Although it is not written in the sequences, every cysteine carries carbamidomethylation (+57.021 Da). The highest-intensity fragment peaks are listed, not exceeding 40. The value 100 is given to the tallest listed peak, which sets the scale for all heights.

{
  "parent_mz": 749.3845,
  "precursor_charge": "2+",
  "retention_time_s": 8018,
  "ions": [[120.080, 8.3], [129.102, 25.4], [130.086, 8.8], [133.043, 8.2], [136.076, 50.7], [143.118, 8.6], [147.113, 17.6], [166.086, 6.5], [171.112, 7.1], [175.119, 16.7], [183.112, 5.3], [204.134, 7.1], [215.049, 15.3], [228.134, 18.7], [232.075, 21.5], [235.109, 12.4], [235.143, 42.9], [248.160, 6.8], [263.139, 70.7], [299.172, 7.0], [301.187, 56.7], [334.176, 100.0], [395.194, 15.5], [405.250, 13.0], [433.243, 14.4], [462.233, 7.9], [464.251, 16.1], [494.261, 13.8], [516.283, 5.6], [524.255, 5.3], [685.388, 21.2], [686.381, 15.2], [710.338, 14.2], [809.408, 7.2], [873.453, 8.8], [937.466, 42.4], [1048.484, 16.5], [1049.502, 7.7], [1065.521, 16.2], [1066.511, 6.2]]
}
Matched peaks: 147.113 [y1 +K] | 248.160 [y2 +T] | 395.194 [y3 +M(+15.99)] | 494.261 [y4 +V] | 710.338 [y6 +TD] | 809.408 [y7 +V] | 937.466 [y9 +GA] | 1065.521 [y10 +Q] | 263.139 [b2 +VY] | 334.176 [b3 +A] | 433.243 [b4 +V] | 129.102 [y1-H2O] | 130.086 [y1-NH3] | 524.255 [y10-H2O^2] | 235.143 [a2] | 405.250 [a4] | 143.118 [int AV-CO] | 171.112 [int AV] | 228.134 [int VQ] | 235.109 [int YA] | 299.172 [int AVQ] | 462.233 [int YAVQ] | 136.076 [imm Y]
Peptide candidates:
1) VYAVQGAVTDVM(+15.99)TK | firm
Molecular formula: C65H108N16O22S; Monoisotopic mass: 1496.7545 Da; Error: -0.0 ppm; Share of listed intensity explained: 68%; Backbone bonds with an ion: 10 of 13; Source protein: Uncharacterized protein (TRIADDRAFT_63899, B3RW73); Location: 90-103

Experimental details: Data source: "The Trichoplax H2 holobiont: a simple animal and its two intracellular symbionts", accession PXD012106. Organism of origin: Trichoplax sp. H2. The proteins underwent trypsin digestion. Spectra were acquired by HCD fragmentation; the instrument was Q Exactive.